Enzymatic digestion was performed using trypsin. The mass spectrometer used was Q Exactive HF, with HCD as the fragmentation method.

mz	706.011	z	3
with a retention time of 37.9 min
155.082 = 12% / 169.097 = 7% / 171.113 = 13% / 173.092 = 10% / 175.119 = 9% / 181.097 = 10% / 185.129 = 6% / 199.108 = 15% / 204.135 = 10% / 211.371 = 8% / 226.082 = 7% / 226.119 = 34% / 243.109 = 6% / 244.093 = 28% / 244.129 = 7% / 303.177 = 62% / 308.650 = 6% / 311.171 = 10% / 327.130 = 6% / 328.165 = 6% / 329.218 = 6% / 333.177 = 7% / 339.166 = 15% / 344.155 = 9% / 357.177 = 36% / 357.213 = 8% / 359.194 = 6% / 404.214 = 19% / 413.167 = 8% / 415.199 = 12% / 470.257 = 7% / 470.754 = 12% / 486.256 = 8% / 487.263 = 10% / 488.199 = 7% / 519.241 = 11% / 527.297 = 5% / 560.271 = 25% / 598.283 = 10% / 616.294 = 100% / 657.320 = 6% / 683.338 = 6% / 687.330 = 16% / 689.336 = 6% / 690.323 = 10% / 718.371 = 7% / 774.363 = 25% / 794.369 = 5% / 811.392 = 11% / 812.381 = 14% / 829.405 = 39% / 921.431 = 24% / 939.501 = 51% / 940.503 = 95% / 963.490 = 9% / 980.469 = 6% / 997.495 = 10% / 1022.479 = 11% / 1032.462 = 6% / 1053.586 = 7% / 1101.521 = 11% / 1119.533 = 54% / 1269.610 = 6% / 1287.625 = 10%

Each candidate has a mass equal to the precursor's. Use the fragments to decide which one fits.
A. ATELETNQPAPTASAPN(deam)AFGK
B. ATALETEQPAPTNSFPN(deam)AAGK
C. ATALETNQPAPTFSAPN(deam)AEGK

ATALETNQPAPTFSAPN(deam)AEGK, candidate C. Matching b and y ions: 2 for A, 5 for B and 19 for C.

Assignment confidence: near certain
Matched peaks: b(2)-H2O at 155.082, int(PA) at 169.097, int(PT-CO) at 171.113, b(2) at 173.092, int(PT-H2O) at 181.097, int(AL) at 185.129, int(PT) at 199.108, y(2) at 204.135, b(3)-H2O at 226.119, int(NQ) at 243.109, b(3) at 244.129, y(6)++ at 308.650, a(4) at 329.218, y(3) at 333.177, int(TNQ) at 344.155, b(4) at 357.213, y(4) at 404.214, int(PN(deam)AE) at 413.167, b(5) at 486.256, y(5) at 519.241, y(11)++ at 560.271, y(6)-H2O at 598.283, y(6) at 616.294, b(7)-H2O at 683.338, y(7) at 687.330, y(8) at 774.363, b(8)-H2O at 811.392, b(8)-NH3 at 812.381, b(8) at 829.405, y(9) at 921.431, b(10)-NH3 at 980.469, b(10) at 997.495, y(10) at 1022.479, y(11)-H2O at 1101.521, y(11) at 1119.533, y(13)-H2O at 1269.610, y(13) at 1287.625